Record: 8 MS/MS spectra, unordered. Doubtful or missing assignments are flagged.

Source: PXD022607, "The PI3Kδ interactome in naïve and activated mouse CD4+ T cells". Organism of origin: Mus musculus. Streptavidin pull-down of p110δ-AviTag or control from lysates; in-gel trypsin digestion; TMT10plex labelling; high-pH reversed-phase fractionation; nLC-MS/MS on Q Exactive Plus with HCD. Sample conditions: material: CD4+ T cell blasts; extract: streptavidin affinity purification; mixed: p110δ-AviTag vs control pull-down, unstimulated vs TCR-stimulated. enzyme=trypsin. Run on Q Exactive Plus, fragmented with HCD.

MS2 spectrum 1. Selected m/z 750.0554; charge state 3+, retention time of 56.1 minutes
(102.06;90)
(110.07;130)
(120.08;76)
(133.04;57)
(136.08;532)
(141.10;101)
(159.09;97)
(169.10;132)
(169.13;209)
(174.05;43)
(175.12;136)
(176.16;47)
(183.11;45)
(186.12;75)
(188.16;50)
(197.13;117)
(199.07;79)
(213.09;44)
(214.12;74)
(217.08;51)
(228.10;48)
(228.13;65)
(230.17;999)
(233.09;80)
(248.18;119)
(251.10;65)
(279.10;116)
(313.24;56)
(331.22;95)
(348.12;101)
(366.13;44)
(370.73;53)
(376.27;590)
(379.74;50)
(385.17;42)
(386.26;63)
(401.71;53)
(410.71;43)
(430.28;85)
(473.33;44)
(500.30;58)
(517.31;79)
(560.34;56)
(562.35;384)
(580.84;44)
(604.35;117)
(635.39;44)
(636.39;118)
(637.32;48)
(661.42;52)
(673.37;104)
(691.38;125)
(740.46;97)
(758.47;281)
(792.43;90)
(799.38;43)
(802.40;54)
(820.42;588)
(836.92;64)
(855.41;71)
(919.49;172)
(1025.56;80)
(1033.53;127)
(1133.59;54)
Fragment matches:
y1 +K(tmt) 376.27
y2 +W 562.35
y3 +V 661.42
y4 +P 758.47
y4++ 379.74
b1 +(tmt)-T 331.22
b2 +V 430.28
b3 +S 517.31
b4 +S 604.35
b5 +S 691.38
b6 +E 820.42
b7 +V 919.49
b8 +N 1033.53
y4-H2O 740.46
b5-H2O 673.37
b6-H2O 802.40
a6 792.43
imm E 102.06
imm C(cam) 133.04
imm W 159.09
cleaved tag 230.17
Best match: (tmt)-TVSSSEVNVC(cam)S(-h2o)EPVWK(tmt)
Reliability: 0.75
Alternative assignments: (tmt)-TVSSSEVNVC(cam)SE(-h2o)PVWK(tmt), probability 0.15
The fragments leave the site open.

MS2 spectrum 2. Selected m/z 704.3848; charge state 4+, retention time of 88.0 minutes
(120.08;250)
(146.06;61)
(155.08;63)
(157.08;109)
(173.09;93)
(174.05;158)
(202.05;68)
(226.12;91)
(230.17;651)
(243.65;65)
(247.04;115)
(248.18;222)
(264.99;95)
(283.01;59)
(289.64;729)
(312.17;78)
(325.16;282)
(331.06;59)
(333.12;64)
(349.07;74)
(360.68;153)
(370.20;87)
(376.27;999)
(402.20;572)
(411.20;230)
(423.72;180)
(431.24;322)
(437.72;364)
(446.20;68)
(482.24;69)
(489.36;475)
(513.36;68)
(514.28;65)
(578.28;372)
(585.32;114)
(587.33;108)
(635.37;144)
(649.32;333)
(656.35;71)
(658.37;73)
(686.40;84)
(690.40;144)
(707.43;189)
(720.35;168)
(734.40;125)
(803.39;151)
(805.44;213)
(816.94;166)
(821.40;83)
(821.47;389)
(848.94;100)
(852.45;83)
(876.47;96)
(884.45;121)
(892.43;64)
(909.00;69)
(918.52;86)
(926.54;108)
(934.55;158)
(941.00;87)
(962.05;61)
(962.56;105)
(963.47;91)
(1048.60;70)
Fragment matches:
y1 +K(tmt) 376.27
y2 +L 489.36
y3 +W(diox) 707.43
y4 +N 821.47
y5 +L 934.55
y11++ 926.54
y12++ +A 962.05
b2 +(tmt)-SN 431.24
b3 +M(ox) 578.28
b4 +A 649.32
b5 +A 720.35
b6 +T 821.40
b7 +A 892.43
b8 +A 963.47
b12++ 848.94
b13++ +A 884.45
b14++ +L 941.00
y3-NH3 690.40
b3-CH4SO 514.28
b4-CH4SO 585.32
b5-CH4SO 656.35
b6-H2O 803.39
internal AT-H2O 155.08
internal AT 173.09
internal NW(diox) 333.12
internal LNW(diox) 446.20
internal NK(tmt)D 587.33
internal NK(tmt)DA 658.37
internal FNK(tmt)D 734.40
imm F 120.08
cleaved tag 230.17
y12++ isotope 962.56
Best match: (tmt)-SNM(ox)AATAAFNK(tmt)DALLNW(diox)LK(tmt)
Reliability: 0.90
Formula: C117[13C]12H207N28[15N]3O36S
Share of listed intensity explained: 56%
Bond coverage: 14 of 18

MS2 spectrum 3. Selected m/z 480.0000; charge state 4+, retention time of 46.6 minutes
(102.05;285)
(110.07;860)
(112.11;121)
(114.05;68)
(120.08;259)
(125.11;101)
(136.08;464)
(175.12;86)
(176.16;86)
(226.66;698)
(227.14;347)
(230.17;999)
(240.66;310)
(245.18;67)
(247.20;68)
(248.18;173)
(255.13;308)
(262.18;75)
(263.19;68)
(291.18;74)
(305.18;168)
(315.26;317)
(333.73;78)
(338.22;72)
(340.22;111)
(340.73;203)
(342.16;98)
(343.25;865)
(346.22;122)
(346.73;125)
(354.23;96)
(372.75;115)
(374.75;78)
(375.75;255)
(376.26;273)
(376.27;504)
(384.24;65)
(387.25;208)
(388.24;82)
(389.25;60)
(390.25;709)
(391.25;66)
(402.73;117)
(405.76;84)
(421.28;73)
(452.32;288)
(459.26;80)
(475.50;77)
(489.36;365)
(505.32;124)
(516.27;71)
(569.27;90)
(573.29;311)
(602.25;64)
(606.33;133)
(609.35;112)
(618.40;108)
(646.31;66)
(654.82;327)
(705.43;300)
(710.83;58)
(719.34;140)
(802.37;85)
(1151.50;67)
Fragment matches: none made
Best match: none found

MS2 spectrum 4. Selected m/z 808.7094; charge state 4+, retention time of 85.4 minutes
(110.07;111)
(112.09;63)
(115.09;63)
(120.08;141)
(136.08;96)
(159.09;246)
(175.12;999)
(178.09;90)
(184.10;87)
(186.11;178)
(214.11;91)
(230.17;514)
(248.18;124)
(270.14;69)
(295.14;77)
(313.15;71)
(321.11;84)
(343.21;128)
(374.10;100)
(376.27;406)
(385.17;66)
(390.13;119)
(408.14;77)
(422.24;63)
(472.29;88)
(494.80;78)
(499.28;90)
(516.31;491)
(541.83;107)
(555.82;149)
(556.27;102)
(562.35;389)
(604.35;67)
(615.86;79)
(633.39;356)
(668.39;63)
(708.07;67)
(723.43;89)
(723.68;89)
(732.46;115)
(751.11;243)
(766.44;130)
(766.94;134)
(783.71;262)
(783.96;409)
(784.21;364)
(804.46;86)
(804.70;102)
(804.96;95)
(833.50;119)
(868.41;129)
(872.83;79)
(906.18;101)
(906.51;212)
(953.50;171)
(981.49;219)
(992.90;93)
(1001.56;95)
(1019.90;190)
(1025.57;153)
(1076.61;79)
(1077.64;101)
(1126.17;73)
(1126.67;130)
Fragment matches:
y1 +R 175.12
y4 +LID 516.31
y6++ +K(tmt)D 494.80
y8++ +LE 615.86
y15+++ 708.07
b2 +(tmt)-IE 472.29
b4++ +GR 343.21
b8++ 499.28
b9++ +L 555.82
b10++ +P 604.35
b13++ +PLN 766.44
b16++ +LK(succ)E 1001.56
b20+++ 906.18
b23+++ +LID 1019.90
b4-NH3 668.39
p-NH3++++ 804.46
internal PGAS 313.15
internal PPLN 422.24
imm R-NH3 112.09
cleaved tag 230.17
b13++ isotope 766.94
p-NH3++++ isotope 804.70
p-NH3++++ 2nd isotope 804.96
b20+++ isotope 906.51
Best match: (tmt)-IEGRPGASLPPLNLK(succ)ELEK(tmt)DLIDR
Reliability: 0.30
Alternative assignments: something unlisted, probability 0.70

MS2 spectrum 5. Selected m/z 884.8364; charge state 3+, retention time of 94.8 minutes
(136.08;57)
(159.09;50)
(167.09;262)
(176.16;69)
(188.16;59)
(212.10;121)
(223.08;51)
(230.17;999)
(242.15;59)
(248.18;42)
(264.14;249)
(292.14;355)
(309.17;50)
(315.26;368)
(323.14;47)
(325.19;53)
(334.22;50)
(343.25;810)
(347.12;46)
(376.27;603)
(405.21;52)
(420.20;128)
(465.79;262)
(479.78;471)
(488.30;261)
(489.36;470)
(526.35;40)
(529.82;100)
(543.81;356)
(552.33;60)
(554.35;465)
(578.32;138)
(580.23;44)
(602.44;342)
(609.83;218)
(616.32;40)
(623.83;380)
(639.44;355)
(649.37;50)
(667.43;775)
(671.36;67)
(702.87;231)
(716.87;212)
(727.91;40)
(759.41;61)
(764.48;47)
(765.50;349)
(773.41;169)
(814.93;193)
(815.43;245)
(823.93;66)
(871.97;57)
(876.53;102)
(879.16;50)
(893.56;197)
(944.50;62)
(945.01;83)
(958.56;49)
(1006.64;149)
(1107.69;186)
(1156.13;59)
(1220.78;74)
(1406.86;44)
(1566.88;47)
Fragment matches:
y1 +K(tmt) 376.27
y2 +L 489.36
y3 +L 602.44
y4 +Y 765.50
y5 +Q 893.56
y6 +L 1006.64
y7 +T 1107.69
y8 +L 1220.78
y9 +W 1406.86
y10 +C(cam) 1566.88
y12++ +H(cam)Q 945.01
b1 +(tmt)-L 343.25
b3 +PN 554.35
b4 +I 667.43
b5 +P 764.48
b6 +H(cam) 958.56
b6++ 479.78
b7++ +Q 543.81
b8++ +C(cam) 623.83
b9++ +W 716.87
b10++ +L 773.41
b11++ +T 823.93
b13++ +LQ 944.50
y5-NH3 876.53
b11-H2O++ 814.93
a1 315.26
a3 526.35
a4 639.44
p-NH3+++ 879.16
internal PN 212.10
internal LQ 242.15
internal PH(cam)-CO 264.14
internal PH(cam) 292.14
internal H(cam)Q 323.14
internal PNI 325.19
internal C(cam)W 347.12
internal LQY 405.21
internal PH(cam)Q 420.20
internal PH(cam)QC(cam) 580.23
internal PNIPH(cam) 616.32
imm Y 136.08
imm W 159.09
cleaved tag 230.17
b11-H2O++ isotope 815.43
Best match: (tmt)-LPNIPH(cam)QC(cam)WLTLQYLLK(tmt)
Reliability: 0.90
Formula: C119[13C]8H200N28[15N]2O29S
Share of listed intensity explained: 82%
Bond coverage: 15 of 16

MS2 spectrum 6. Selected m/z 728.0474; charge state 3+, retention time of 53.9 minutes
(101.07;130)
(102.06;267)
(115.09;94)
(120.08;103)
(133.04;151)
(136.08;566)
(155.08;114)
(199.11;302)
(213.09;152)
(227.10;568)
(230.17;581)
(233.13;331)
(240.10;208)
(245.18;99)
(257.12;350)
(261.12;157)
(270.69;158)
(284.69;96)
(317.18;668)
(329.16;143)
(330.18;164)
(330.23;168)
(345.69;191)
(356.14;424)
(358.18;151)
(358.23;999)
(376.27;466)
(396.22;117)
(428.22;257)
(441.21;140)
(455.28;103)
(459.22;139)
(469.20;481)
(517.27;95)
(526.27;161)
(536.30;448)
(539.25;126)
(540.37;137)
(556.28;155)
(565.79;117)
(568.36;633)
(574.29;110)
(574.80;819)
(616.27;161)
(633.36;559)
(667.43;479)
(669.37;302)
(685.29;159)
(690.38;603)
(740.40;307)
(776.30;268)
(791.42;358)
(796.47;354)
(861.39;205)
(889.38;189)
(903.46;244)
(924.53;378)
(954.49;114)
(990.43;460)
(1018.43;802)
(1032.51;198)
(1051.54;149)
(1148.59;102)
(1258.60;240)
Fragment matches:
y3 +N(-nh3)GR 329.16
y4 +V 428.22
y5 +Q 556.28
y6 +L 669.37
y7 +A 740.40
y8 +Y 903.46
y9 +E 1032.51
y11 +PE 1258.60
b1 +(tmt)-Q 358.23
b2 +P 455.28
b3 +L 568.36
b4 +V 667.43
b5 +E 796.47
b6 +Q 924.53
y5-NH3 539.25
a1 330.23
a3 540.37
internal PEE 356.14
imm Q 101.07
imm E 102.06
imm Y 136.08
cleaved tag 230.17
Best match: (tmt)-QPLVEQPEEYALQVN(-nh3)GR
Reliability: 0.70
Alternative assignments: something unlisted, probability 0.30

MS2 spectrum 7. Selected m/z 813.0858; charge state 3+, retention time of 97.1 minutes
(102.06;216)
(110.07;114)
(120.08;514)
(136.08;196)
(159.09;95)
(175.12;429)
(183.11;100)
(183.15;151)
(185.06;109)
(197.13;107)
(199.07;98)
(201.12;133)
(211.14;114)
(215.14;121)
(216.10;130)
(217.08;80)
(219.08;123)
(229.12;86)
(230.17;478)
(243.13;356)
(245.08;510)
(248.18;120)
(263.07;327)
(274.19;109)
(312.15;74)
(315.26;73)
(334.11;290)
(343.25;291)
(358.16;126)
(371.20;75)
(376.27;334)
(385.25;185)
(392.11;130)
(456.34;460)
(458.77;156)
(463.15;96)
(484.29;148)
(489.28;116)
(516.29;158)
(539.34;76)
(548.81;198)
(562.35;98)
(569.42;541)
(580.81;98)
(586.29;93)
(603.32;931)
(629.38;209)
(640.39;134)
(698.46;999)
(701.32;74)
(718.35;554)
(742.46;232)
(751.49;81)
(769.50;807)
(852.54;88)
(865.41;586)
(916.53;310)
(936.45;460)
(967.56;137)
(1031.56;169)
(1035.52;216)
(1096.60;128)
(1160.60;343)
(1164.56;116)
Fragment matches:
y1 +R 175.12
y2 +V 274.19
y4 +TN 489.28
y5 +N 603.32
y6 +N(deam) 718.35
y7 +F 865.41
y8 +A 936.45
y9 +V 1035.52
y10 +E 1164.56
b1 +(tmt)-L 343.25
b2 +L 456.34
b3 +L 569.42
b4 +E 698.46
b5 +A 769.50
b6 +M(ox) 916.53
b7 +D 1031.56
b8 +E 1160.60
y3-NH3 371.20
y5-NH3 586.29
y6-NH3 701.32
b5-H2O 751.49
b6-CH4SO 852.54
b7-CH4SO 967.56
b8-CH4SO 1096.60
a1 315.26
internal EV-CO 201.12
internal LE-CO 215.14
internal NT 216.10
internal DE-CO 217.08
internal AM(ox) 219.08
internal EV 229.12
internal LE 243.13
internal DE 245.08
internal M(ox)D 263.07
internal AM(ox)D 334.11
internal DEL 358.16
internal M(ox)DE 392.11
internal EAM(ox)D 463.15
imm E 102.06
imm F 120.08
cleaved tag 230.17
Best match: (tmt)-LLLEAM(ox)DELEVAFN(deam)NTNVR
Reliability: 0.99
Formula: C103[13C]4H174N25[15N]O36S
Share of listed intensity explained: 78%
Bond coverage: 17 of 18

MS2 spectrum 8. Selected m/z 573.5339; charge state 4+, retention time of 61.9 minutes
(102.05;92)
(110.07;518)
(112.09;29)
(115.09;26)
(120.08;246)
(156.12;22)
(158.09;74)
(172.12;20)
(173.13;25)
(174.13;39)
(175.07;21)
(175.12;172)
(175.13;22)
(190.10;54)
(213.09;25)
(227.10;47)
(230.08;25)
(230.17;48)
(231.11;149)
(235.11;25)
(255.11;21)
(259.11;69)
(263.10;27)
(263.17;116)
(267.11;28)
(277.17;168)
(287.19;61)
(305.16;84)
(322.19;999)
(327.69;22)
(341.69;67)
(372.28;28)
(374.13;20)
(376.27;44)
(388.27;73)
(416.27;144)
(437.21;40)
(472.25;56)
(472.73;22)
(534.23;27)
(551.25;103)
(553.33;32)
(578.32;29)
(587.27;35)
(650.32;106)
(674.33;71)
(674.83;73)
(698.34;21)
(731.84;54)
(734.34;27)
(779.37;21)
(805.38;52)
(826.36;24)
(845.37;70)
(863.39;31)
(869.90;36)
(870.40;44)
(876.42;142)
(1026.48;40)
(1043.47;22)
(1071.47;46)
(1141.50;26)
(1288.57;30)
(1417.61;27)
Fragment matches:
y1 +R 175.12
y2 +F 322.19
y3 +D 437.21
y4 +N 551.25
y5 +V 650.32
y6 +E 779.37
y7 +P 876.42
y11++ 674.33
y12++ +D 731.84
y13++ +F 805.38
y14++ +E 869.90
b1 +(tmt)-G 287.19
b3 +LH(ox) 553.33
b3++ 277.17
b4++ +E 341.69
b6++ +FD 472.73
y1-NH3 158.09
y2-NH3 305.16
y4-NH3 534.23
a2 372.28
internal DP 213.09
internal PE 227.10
internal ND 230.08
internal FD-CO 235.11
internal FD 263.10
internal DSLR 472.25
imm E 102.05
imm H 110.07
imm R-NH3 112.09
imm F 120.08
cleaved tag 230.17
y11++ isotope 674.83
y14++ isotope 870.40
Best match: (tmt)-GLH(ox)EFDSLRDPEVNDFR
Reliability: 0.25
Alternative assignments: something unlisted, probability 0.75